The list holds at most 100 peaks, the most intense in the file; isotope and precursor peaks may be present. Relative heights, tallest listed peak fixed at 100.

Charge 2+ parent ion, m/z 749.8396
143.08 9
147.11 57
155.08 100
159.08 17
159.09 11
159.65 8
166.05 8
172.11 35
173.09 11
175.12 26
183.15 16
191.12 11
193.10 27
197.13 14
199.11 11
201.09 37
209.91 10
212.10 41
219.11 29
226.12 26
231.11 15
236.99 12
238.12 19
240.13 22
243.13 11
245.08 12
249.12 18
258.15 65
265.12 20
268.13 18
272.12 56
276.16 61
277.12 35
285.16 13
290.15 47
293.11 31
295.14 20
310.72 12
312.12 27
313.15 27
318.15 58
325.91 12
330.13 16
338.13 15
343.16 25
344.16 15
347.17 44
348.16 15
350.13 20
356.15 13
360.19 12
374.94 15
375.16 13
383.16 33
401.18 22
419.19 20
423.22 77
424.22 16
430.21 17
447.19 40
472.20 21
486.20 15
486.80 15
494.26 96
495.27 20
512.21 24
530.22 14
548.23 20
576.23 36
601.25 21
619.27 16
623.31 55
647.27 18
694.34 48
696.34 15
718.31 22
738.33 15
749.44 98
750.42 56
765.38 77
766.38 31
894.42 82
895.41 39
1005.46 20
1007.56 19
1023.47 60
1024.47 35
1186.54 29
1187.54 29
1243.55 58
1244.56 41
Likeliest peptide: TGPGYEEAAEAFEK
Conf.: 99%
Elemental formula: C66H95N15O25; Calculated monoisotopic mass: 1497.6624 Da; Error: +1.5 ppm; Cleavages seen: 12 of 13; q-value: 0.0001; Precursor neutral mass: 1497.665 Da; Residues the ladder does not order: T1-G2
Annotation: 494.26 y4; 894.42 y8; 765.38 y7; 423.22 y3; 258.15 y2-H2O; 276.16 y2; 1023.47 y9; 1243.55 y11; 318.15 int. PGY; 147.11 y1; 272.12 int. EAA; 623.31 y5; 694.34 y6; 212.10 int. GPG; 1244.56 y11+i; 447.19 int. PGYE; 576.23 int. PGYEE; 1024.47 y9+i; 1186.54 y10; 1187.54 y10+i; 312.12 int. EEA-H2O; 313.15 b4; 343.16 int. AAEA; 295.14 b4-H2O; 495.27 y4+i; 419.19 int. AEAF; 350.13 int. GYE; 1005.46 y9-H2O; 238.12 b3-H2O; 647.27 int. PGYEEA; 159.08 b2; 424.22 y3+i; 330.13 int. EEA; 348.16 int. EAF; 285.16 a4

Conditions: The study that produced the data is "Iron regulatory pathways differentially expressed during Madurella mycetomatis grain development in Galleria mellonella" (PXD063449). The origin of the sample is Madurella mycetomatis. Recorded for this sample: strain: MM55; material: mycelia; treatment: iron limitation; time: 7 days; medium: iron-deplete yeast nitrogen base with glucose and glutamine, pH 6.5; extract: SDS lysate, FASP tryptic digest. Proteins were digested with trypsin. How were the spectra acquired? On Q Exactive, using HCD.